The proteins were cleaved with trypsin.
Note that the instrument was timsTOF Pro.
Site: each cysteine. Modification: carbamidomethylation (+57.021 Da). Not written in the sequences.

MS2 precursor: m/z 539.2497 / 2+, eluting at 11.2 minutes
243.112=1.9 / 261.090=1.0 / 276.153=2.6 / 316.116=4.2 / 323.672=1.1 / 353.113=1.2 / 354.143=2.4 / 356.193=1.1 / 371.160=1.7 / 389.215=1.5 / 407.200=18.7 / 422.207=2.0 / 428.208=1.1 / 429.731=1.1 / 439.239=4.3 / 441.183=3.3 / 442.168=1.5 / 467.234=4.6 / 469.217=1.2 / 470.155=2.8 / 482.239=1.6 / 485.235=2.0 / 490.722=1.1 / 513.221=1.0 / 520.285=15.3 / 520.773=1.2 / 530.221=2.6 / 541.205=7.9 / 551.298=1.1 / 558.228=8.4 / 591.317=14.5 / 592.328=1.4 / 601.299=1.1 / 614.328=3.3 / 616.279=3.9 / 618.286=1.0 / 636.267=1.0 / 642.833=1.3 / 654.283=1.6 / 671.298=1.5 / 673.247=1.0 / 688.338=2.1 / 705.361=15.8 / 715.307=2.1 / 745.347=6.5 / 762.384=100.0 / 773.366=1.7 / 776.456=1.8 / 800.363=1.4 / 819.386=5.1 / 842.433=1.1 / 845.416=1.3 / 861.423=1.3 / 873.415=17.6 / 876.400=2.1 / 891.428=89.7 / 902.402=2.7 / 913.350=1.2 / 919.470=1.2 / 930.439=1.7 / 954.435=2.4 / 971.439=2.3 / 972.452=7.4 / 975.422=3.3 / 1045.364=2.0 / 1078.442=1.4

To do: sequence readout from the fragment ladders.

Precursor neutral mass is 1076.485 Da (m/z 539.2497, charge state 2+).

With water plus a proton (19.018) as the starting point, the y ladder from the C-terminus reads:
y2 276.153: +257.135 = tentatively A + W, or E + K, or R + T, order unknown
y3 407.200: +131.047 = M
y4 520.285: +113.085 = L/I
y5 591.317: +71.032 = A
y6 705.361: +114.044 = N
y7 762.384: +57.023 = G
y8 891.428: +129.044 = E
Between the last y ion and the whole peptide (MH+): 186.06 = tentatively W, or A + D, or E + G, order unknown

For the b series, read from the N-terminus and start from a proton (1.007):
b(n) 316.116: +315.109 = tentatively E + W, order unknown
b(n) 671.298: +355.182 = a gap, not read here
From the final b ion to the whole peptide (MH+ minus water): 388.18 = a gap, not read here

Partial sequence: [gap 186.06]EGNALM[gap 257.135]. L = Leu or Ile.

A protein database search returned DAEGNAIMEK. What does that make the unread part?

- DA: calculated 186.064, observed 186.06
- EK: calculated 257.138, observed 257.135
Peptide mass: 1076.481 Da (calculated).

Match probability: 0.99
Peak annotations: [(243.112, "internal GNA"), (261.090, "internal ME"), (276.153, "y2"), (316.116, "b3"), (356.193, "internal GNAI"), (407.200, "y3"), (470.155, "b5-NH3"), (520.285, "y4"), (591.317, "y5"), (654.283, "b7-NH3"), (671.298, "b7"), (688.338, "y6-NH3"), (705.361, "y6"), (745.347, "y7-NH3"), (762.384, "y7"), (873.415, "y8-H2O"), (891.428, "y8")]